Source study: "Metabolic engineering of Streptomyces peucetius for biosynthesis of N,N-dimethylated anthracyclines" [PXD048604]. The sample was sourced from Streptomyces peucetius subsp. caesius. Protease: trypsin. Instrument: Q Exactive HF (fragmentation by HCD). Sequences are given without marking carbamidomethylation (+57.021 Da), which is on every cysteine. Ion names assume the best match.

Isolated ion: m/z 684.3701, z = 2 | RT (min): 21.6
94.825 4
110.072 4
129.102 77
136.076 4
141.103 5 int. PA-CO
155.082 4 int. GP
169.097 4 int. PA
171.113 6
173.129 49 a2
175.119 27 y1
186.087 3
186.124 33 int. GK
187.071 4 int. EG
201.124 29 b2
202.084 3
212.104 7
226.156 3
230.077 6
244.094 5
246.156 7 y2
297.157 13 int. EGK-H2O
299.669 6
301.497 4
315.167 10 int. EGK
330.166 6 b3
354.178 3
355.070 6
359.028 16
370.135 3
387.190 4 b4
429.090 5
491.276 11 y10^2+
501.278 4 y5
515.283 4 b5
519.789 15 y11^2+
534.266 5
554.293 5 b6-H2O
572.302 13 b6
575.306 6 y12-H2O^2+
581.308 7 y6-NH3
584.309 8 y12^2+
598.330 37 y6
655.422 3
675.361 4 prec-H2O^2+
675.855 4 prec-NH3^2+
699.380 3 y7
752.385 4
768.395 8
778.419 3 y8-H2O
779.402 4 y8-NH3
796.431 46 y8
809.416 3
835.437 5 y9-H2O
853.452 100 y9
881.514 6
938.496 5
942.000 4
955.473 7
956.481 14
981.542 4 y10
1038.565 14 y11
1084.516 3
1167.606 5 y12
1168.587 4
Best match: SLEGKGPTPPASAR
Match confidence: near certain
Molecular formula: C58H98N18O20; Theoretical neutral mass: 1366.7205 Da; Mass error: +3.8 ppm; Share of listed intensity explained: 68%; Bonds covered: 10 of 13; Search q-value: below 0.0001